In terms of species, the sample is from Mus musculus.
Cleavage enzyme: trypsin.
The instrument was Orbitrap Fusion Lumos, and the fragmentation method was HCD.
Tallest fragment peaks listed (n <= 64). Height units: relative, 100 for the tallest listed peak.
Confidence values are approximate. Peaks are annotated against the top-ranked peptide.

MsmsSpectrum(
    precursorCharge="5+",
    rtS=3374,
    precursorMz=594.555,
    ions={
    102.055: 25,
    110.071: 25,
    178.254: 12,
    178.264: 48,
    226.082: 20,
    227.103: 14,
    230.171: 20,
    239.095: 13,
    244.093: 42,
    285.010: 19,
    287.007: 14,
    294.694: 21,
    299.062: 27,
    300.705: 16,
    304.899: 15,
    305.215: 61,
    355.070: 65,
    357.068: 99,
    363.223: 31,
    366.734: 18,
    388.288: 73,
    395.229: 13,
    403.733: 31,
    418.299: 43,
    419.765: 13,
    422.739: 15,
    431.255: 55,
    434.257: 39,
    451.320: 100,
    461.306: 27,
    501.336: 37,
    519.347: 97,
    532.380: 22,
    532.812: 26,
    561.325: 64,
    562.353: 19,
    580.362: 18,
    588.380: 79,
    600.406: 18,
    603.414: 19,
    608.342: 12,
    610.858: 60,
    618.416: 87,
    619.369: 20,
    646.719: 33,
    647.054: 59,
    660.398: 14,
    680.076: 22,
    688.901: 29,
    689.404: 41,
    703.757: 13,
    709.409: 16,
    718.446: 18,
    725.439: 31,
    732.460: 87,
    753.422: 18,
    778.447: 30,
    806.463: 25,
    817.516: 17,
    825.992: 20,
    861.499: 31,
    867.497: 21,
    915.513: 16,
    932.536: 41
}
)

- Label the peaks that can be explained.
  451.320 y1; 588.380 y2; 294.694 y2++; 725.439 y3; 363.223 y3++; 419.765 y4++; 532.812 y6++; 561.325 y7++; 610.858 y8++; 660.398 y9++; 688.901 y10++; 753.422 y11++; 646.719 y12+++; 418.299 b1; 519.347 b2; 618.416 b3; 732.460 b4; 861.499 b5; 932.536 b6; 501.336 b2-H2O; 600.406 b3-H2O; 915.513 b6-NH3; 226.082 int(NE-H2O); 227.103 int(PE); 244.093 int(NE); 532.380 int(VK(tmtpro)); 562.353 int(K(tmtpro)E); 603.414 int(AVK(tmtpro)); 718.446 int(VK(tmtpro)EG); 102.055 imm(E); 110.071 imm(H); 305.215 tag ion; 647.054 y12+++ iso1; 689.404 y10++ iso1

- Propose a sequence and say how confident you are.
  (tmtpro)-LTVNEAVK(tmtpro)EGVVGPELHHK(tmtpro)
Confidence in the match: very strong, 99%
Probable co-eluting peptide: (tmtpro)-VM(ox)GLGLSPEEK(tmtpro), 3+, precursor 595.34. Ions: 580.362 y2; 608.342 b3; 709.409 y3; 778.447 b5; 806.463 y4